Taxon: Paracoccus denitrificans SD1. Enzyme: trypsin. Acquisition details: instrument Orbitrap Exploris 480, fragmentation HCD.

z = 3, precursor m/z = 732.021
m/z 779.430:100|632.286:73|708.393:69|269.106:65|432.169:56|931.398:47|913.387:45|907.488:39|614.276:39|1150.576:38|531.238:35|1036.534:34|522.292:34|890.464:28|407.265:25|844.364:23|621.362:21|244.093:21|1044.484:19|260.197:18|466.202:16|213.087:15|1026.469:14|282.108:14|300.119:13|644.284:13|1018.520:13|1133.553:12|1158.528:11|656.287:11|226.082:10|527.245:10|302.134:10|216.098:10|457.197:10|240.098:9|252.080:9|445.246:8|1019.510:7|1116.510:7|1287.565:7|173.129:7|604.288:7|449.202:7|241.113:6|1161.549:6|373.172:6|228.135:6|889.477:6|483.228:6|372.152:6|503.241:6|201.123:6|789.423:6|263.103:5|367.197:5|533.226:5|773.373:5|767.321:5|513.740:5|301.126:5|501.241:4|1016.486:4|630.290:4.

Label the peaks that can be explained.
173.129 int. VT-CO | 201.123 int. VT | 213.087 int. PD | 216.098 int. NE-CO | 226.082 int. NE-H2O | 228.135 int. LN | 241.113 a2 | 244.093 int. NE | 260.197 y2 | 263.103 int. DF | 269.106 b2 | 282.108 int. PDS-H2O | 300.119 int. PDS | 302.134 int. SVD | 372.152 int. NEQ | 373.172 int. ASVD | 407.265 y3 | 432.169 b3 | 445.246 y8-H2O(2+) | 449.202 int. SVDF | 457.197 b8-H2O(2+) | 466.202 b8(2+) | 501.241 int. HYVT | 503.241 a4 | 513.740 b9-H2O(2+) | 522.292 y4 | 527.245 int. PDSLN | 531.238 b4 | 604.288 a5 | 614.276 b5-H2O | 621.362 y5 | 632.286 b5 | 644.284 b11(2+) | 656.287 int. PDSLNE | 708.393 y6 | 773.373 y14-NH3(2+) | 779.430 y7 | 844.364 b7 | 889.477 y8-H2O | 890.464 y8-NH3 | 907.488 y8 | 913.387 b8-H2O | 931.398 b8 | 1016.486 a9 | 1018.520 y9-H2O | 1019.510 y9-NH3 | 1026.469 b9-H2O | 1036.534 y9 | 1044.484 b9 | 1133.553 y10-NH3 | 1150.576 y10 | 1158.528 b10 | 1287.565 b11

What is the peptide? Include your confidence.
#1 MHYVTPDSLNEQASVDFLK (almost certain)

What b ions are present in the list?
b2, b3, b4, b5, b7, b8, b9, b10 and b11.

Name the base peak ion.
It is y7 at m/z 779.430: the last 7 residues (ASVDFLK), charge 1+.